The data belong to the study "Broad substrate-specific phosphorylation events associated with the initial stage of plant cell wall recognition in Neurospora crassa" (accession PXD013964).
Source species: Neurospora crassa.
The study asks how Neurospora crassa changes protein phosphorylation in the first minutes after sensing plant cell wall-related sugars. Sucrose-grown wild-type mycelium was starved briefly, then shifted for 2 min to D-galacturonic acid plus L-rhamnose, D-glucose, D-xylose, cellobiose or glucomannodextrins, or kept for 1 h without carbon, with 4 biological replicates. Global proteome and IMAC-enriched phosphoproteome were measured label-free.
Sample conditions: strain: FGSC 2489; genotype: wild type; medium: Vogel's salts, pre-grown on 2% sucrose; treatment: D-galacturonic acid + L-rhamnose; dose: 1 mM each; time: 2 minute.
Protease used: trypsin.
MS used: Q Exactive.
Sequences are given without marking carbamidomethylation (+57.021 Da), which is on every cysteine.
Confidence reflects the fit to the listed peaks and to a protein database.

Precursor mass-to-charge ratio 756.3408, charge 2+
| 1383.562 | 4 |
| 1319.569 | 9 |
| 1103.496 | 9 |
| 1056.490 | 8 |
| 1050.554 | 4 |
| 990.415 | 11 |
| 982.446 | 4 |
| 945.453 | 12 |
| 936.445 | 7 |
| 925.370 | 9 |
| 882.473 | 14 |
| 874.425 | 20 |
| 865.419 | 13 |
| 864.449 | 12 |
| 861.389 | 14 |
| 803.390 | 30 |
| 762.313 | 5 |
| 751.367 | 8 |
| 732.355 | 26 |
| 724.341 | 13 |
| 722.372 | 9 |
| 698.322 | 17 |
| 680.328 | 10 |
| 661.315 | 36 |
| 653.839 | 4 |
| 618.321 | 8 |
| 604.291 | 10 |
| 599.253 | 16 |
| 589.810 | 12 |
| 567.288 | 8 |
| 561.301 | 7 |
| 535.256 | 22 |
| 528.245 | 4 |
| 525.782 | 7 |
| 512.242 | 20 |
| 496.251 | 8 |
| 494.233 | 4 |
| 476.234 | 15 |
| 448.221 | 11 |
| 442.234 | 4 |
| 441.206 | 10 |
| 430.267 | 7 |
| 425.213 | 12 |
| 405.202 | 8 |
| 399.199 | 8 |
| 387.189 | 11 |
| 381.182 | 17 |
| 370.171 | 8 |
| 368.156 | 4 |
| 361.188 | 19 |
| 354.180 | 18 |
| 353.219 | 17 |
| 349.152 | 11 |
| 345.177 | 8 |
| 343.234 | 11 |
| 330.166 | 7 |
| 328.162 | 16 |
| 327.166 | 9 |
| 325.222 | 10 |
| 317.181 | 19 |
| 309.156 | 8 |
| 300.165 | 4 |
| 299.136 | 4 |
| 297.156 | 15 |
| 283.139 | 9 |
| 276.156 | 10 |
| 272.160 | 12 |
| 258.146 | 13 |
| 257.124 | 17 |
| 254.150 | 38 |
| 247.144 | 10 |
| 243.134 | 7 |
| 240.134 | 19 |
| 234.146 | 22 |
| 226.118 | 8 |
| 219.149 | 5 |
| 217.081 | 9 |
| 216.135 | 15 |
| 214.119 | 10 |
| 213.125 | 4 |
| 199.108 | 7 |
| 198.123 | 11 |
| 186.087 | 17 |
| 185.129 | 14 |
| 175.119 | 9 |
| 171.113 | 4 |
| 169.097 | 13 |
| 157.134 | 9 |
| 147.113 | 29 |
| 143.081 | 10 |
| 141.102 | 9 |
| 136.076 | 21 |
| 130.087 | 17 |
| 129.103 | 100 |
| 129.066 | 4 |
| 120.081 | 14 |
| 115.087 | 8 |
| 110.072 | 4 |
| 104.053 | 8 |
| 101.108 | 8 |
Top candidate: KSELEYYSMM[Oxidation]SK (fairly confident, 85%); or KSELEYYSM[Oxidation]MSK (doubtful, 10%)
Localization is not certain.
Mods: oxidation on M10; Chemical formula: C65H102N14O23S2; Monoisotopic mass: 1510.6684 Da; Precursor error: -0.9 ppm; Share of listed intensity explained: 34%; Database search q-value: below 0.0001; Protein match: Large ribosomal subunit protein eL30 (rpl-30, Q7S7F1); Protein's organism: Neurospora crassa; Order not fixed by the main ion series: L4-E5, S8-M9
Annotation (top candidate):
y_1-H2O: 129.103
y_1: 147.113
b_6-H2O: 732.355
y_5-CH4SO: 535.256
y_2: 234.146
Y immonium: 136.076
a_3: 317.181
y_6-CH4SO: 698.322
y_1-NH3: 130.087
y_3: 381.182
y_5: 599.253
b_2: 216.135
precursor-CH4SO(2+): 724.341
b_2-H2O: 198.123
b_7-H2O(2+): 448.221
b_3-H2O: 327.166
y_7: 925.370
a_1: 101.108
b_3: 345.177
M immonium: 104.053
int(SEL): 330.166
b_2-NH3: 199.108
y_6: 762.313
y_11: 1383.562
b_8-H2O: 982.446